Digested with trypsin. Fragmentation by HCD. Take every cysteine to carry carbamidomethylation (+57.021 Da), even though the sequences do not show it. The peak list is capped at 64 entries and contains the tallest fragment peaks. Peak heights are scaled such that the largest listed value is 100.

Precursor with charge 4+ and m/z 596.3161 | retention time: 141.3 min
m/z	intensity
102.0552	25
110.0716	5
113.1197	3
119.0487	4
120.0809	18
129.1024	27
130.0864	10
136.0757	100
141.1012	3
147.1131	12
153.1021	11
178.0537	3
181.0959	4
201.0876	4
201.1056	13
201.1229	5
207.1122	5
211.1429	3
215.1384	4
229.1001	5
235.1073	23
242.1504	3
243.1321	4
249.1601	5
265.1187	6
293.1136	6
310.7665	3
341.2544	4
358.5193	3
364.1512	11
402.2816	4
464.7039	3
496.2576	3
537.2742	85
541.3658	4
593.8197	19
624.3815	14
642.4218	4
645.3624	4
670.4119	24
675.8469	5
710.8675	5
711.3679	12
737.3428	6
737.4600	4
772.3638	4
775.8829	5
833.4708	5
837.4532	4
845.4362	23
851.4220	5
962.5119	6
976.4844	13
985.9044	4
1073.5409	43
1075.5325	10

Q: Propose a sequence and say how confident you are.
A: KVISLEYEAYLPMAENEVRK
How sure: 99%
Not ruled out: none

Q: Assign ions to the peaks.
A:
| m/z | ion |
|---|---|
| 102.06 | E immonium |
| 129.10 | y1-H2O |
| 130.09 | y1-NH3 |
| 136.08 | Y immonium |
| 147.11 | y1 |
| 201.09 | EA internal |
| 201.11 | PM-CO internal |
| 201.12 | IS internal |
| 207.11 | AY-CO internal |
| 211.14 | b2-NH3 |
| 215.14 | LE-CO internal |
| 229.10 | PM internal |
| 235.11 | AY internal |
| 243.13 | LE internal |
| 265.12 | EY-CO internal |
| 293.11 | EY internal |
| 341.25 | b3 |
| 358.52 | y9+++ |
| 364.15 | YEA internal |
| 402.28 | y3 |
| 537.27 | y9++ |
| 541.37 | b5 |
| 593.82 | y10++ |
| 642.42 | a6 |
| 645.36 | y5 |
| 670.41 | b6 |
| 710.87 | y12++ |
| 833.47 | b7 |
| 845.44 | y7 |
| 962.51 | b8 |
| 976.48 | y8 |
| 1073.54 | y9 |

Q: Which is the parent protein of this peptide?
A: Molybdopterin synthase catalytic subunit (MOCS2, O96007), residues 86 to 105.

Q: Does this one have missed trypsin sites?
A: Cleavage did not occur after K1 and R19; the total is 2.